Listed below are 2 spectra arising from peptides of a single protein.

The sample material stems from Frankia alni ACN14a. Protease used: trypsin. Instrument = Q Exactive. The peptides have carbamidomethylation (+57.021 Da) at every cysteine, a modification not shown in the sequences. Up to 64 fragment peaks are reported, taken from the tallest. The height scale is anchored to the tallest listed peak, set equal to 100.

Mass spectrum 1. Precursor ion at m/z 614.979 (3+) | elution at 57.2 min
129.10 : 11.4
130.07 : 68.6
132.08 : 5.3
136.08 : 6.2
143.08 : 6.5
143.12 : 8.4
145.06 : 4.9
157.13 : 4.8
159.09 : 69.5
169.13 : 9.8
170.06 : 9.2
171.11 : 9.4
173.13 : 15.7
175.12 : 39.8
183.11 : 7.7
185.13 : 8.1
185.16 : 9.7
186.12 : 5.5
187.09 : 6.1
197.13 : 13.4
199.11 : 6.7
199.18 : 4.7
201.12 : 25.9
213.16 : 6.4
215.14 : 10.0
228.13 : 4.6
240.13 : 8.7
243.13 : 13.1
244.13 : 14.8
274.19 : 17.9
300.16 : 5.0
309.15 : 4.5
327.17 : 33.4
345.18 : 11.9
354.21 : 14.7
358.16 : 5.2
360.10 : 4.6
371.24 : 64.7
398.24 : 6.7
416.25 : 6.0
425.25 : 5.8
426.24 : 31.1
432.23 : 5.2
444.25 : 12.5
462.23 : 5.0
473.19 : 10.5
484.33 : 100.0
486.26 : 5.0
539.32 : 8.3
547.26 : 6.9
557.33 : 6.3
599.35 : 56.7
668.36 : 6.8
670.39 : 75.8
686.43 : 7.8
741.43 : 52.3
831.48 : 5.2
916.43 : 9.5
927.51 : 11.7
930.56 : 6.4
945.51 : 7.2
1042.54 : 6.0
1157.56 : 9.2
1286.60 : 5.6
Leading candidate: SGVTVLEDDWAADLPVR (secure, 99%)
Matched peaks:
484.33	y4
670.39	y6
159.09	immonium W
371.24	y3
599.35	y5
741.43	y7
175.12	y1
327.17	b4-H2O
426.24	b5-H2O
201.12	int. VT
274.19	y2
173.13	int. VT-CO
244.13	b3
354.21	y3-NH3
197.13	int. PV
243.13	int. LE
444.25	b5
345.18	b4
927.51	y8
473.19	int. LEDD
215.14	int. LE-CO
169.13	int. PV-CO
185.16	int. VL-CO
916.43	b9
1157.56	y10
539.32	b6-H2O
183.11	int. VT-H2O
668.36	b7-H2O
143.08	int. AA
213.16	int. VL
557.33	b6
1042.54	y9
1286.60	y11
186.12	y3^2
358.16	int. LED
300.16	int. ADL
145.06	b2
360.10	int. EDD

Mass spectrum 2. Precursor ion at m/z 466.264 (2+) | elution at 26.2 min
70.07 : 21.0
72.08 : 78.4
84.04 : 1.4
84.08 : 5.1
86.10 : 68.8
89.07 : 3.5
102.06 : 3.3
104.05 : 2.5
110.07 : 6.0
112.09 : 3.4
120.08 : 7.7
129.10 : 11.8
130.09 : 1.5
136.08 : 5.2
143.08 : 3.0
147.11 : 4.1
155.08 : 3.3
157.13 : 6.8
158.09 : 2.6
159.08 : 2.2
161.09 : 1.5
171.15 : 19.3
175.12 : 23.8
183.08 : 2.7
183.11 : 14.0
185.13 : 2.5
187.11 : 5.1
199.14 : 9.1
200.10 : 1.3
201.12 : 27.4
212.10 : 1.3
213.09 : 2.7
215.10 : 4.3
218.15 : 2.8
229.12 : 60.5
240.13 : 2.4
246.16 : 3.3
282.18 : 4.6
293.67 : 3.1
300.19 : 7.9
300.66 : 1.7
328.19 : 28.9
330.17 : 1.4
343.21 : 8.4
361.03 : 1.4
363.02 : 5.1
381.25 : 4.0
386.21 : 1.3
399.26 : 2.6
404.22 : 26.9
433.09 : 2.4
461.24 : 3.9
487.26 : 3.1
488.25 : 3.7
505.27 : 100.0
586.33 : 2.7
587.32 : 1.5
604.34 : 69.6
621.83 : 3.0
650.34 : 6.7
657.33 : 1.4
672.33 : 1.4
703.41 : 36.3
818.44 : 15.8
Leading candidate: LDVVTGTAR (secure, 99%)
Matched peaks:
505.27	y5
72.08	immonium V
604.34	y6
86.10	immonium L/I
229.12	b2
703.41	y7
328.19	b3
201.12	a2
404.22	y4
175.12	y1
171.15	int. VV-CO
818.44	y8
199.14	int. VV
343.21	y7-H2O^2
300.19	a3
187.11	int. DV-CO
215.10	int. DV
488.25	y5-NH3
112.09	immonium R-NH3
246.16	y2
487.26	y5-H2O
293.67	y6-H2O^2
586.33	y6-H2O
158.09	y1-NH3
159.08	int. TG
386.21	y4-H2O

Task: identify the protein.
3-oxoacyl-[acyl-carrier-protein] synthase 1 (Beta-ketoacyl-ACP synthase 1) (KAS 1) (fabF, Q0RJL7).

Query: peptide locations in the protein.
SGVTVLEDDWAADLPVR (20-36), LDVVTGTAR (357-365).

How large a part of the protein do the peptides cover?
26 of 391 residues, which is 7%.